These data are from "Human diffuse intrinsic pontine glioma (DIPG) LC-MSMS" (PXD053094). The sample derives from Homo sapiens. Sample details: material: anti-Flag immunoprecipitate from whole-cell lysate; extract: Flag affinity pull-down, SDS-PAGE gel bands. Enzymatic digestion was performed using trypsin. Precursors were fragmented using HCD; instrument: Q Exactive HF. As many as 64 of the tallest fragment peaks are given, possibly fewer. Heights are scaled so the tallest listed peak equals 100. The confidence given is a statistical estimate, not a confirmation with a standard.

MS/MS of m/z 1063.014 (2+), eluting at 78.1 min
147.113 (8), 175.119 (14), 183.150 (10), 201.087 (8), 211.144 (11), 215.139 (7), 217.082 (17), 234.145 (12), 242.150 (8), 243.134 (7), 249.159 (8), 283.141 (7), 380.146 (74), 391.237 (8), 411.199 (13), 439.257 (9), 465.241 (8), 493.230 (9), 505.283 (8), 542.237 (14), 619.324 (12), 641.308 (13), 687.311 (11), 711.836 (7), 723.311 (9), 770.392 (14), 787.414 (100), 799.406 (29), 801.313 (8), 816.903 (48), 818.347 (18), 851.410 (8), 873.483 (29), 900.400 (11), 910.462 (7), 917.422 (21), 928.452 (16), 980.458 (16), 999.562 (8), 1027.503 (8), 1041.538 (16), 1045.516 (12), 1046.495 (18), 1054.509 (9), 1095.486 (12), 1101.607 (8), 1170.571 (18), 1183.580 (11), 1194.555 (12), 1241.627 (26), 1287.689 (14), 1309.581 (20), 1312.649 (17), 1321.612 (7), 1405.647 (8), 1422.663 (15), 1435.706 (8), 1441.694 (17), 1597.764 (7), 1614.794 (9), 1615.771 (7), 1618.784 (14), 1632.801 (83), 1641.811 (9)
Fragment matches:
147.113 → y1 +K
234.145 → y2 +S
723.311 → y7
851.410 → y8 +K
980.458 → y9 +E
1095.486 → y10 +D
1194.555 → y11 +V
1309.581 → y12 +D
1422.663 → y13 +L
711.836 → y13++
1632.801 → y15 +PL
816.903 → y15++
217.082 → b2 +TD
380.146 → b3 +Y
493.230 → b4 +I
1405.647 → y13-NH3
1614.794 → y15-H2O
1615.771 → y15-NH3
1054.509 → precursor-NH3++
439.257 → int(PLLD)
Rank 1: TDYIPLLDVDEKTGN[Deamidated]SESK (prob. 80%)
Measured neutral mass: 2124.013 Da